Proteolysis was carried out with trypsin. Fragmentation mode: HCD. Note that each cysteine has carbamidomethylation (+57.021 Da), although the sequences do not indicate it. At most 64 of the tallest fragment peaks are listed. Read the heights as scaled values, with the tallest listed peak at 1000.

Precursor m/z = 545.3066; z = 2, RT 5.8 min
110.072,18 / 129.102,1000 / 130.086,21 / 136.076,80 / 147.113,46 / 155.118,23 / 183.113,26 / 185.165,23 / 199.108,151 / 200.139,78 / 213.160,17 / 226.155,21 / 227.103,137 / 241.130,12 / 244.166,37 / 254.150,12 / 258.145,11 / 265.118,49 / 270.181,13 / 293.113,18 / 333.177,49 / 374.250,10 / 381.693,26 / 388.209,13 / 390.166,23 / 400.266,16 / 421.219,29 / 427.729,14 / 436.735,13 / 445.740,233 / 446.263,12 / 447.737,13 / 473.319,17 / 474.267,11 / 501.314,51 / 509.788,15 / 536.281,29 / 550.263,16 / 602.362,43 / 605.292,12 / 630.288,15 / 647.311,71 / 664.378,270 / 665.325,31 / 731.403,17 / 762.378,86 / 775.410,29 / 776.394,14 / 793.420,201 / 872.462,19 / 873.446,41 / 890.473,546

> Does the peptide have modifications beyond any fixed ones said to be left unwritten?
Negative.

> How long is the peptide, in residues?
Its length is 9 residues.

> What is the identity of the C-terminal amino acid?
K (lysine).

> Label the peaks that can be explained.
y1 +K	147.11
y2 +P	244.17
y3 +R	400.27
y4 +T	501.31
y5 +Y	664.38
y6 +E	793.42
y7 +P	890.47
y7++	445.74
y8++ +K	509.79
b2 +AK	200.14
y1-H2O	129.10
y1-NH3	130.09
y2-H2O	226.16
y6-H2O	775.41
y6-NH3	776.39
y6-H2O++	388.21
y7-H2O	872.46
y7-NH3	873.45
y7-H2O++	436.74
b2-NH3	183.11
internal PE-CO	199.11
internal PE	227.10
internal YT	265.12
internal EY	293.11
internal PEY	390.17
internal YTR	421.22
internal EYTR	550.26
internal PEYTR	647.31
Y immonium	136.08

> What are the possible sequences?
AKPEYTRPK - almost certain

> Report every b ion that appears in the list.
b2.

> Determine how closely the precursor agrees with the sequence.
A theoretical m/z of 545.3062 puts the error at +0.7 ppm.